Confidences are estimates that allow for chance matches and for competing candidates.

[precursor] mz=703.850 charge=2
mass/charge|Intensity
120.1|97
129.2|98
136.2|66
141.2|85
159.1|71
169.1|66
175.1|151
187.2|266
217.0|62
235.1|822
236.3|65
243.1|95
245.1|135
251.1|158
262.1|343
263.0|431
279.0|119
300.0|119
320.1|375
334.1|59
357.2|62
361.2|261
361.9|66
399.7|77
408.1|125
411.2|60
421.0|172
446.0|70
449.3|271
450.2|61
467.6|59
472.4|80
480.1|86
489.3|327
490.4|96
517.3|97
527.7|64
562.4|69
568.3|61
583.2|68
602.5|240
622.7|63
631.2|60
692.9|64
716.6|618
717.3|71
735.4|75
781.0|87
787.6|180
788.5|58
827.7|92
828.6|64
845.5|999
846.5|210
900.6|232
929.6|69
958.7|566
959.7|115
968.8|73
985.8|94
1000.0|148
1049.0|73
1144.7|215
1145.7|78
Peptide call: DFGEIENLQVSR 0.99
Formula: C60H95N17O22
Intensity explained: 65%
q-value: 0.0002
Measured neutral mass: 1405.685 Da
Order not fixed by the main ion series: D1-F2
Interpreted peaks:
mz,ion
120.1,immonium F
175.1,y(1)
235.1,a(2)
245.1,b(2)-H2O or y(2)-NH3
262.1,y(2)
263.0,b(2)
320.1,b(3)
361.2,y(3)
449.3,b(4)
450.2,b(4)+i
472.4,y(4)-NH3
480.1,y(8)²⁺
489.3,y(4)
490.4,y(4)+i
562.4,b(5)
602.5,y(5)
716.6,y(6)
845.5,y(7)
846.5,y(7)+i
900.6,b(8)-H2O
958.7,y(8)
959.7,y(8)+i
1144.7,y(10)

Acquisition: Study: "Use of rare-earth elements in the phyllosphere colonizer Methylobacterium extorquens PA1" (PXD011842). Species of origin: Methylorubrum extorquens PA1. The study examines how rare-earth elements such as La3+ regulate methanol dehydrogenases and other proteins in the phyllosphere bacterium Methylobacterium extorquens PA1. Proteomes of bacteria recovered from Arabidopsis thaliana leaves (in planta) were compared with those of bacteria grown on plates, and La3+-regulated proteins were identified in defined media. The sample: strain: PA1; material: bacterial cells. Peptides were generated by digestion with trypsin. Fragmentation was carried out by HCD, with Orbitrap Fusion as the instrument. Fragment tolerance: 0.5 m/z.